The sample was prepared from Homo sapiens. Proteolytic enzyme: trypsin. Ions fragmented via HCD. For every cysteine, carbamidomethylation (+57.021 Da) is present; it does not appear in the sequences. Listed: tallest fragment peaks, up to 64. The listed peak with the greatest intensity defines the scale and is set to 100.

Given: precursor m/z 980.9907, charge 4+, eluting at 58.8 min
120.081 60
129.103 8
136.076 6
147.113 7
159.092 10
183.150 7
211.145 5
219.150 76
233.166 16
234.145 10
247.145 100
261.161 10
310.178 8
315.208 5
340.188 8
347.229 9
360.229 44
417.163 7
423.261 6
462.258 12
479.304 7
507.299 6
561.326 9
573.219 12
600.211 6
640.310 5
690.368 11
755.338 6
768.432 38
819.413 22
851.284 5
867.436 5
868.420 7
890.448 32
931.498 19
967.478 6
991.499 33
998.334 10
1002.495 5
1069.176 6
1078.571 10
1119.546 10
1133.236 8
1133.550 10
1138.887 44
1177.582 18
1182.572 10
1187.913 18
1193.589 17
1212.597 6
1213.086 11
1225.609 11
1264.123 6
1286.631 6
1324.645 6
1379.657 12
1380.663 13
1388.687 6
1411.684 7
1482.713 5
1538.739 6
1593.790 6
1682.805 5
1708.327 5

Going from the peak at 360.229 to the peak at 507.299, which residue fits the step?
The observed gap, 147.070, agrees with the residue mass of phenylalanine (F), 147.068.

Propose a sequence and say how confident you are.
FVIFPIEYHDIWQMYKKAEASFWTAEEVDLSK
Est. probability: 99%

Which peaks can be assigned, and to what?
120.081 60 immonium F
129.103 8 y1-18
136.076 6 immonium Y
147.113 7 y1
159.092 10 immonium W
183.150 7 int. PI-28
211.145 5 int. PI
219.150 76 a2
233.166 16 int. IF-28
234.145 10 y2
247.145 100 b2
261.161 10 int. IF
310.178 8 n/a
315.208 5 n/a
340.188 8 int. PIE
347.229 9 y3
360.229 44 b3
417.163 7 n/a
423.261 6 n/a
462.258 12 y4
479.304 7 a4
507.299 6 b4
561.326 9 y5
573.219 12 n/a
600.211 6 n/a
640.310 5 int. PIEYH
690.368 11 y6
755.338 6 int. PIEYHD
768.432 38 n/a
819.413 22 y7
851.284 5 n/a
867.436 5 n/a
868.420 7 n/a
890.448 32 y8
931.498 19 n/a
967.478 6 n/a
991.499 33 y9
998.334 10 n/a
1002.495 5 n/a
1069.176 6 n/a
1078.571 10 n/a
1119.546 10 n/a
1133.236 8 n/a
1133.550 10 n/a
1138.887 44 y28^3+
1177.582 18 y10
1182.572 10 n/a
1187.913 18 y29^3+
1193.589 17 n/a
1212.597 6 n/a
1213.086 11 n/a
1225.609 11 y30^3+
1264.123 6 n/a
1286.631 6 n/a
1324.645 6 y11
1379.657 12 y23-17^2+
1380.663 13 n/a
1388.687 6 n/a
1411.684 7 y12
1482.713 5 y13
1538.739 6 n/a
1593.790 6 n/a
1682.805 5 y15
1708.327 5 n/a

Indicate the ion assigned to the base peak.
m/z 247.145 corresponds to b2, i.e. the first 2 residues (FV), charge 1+.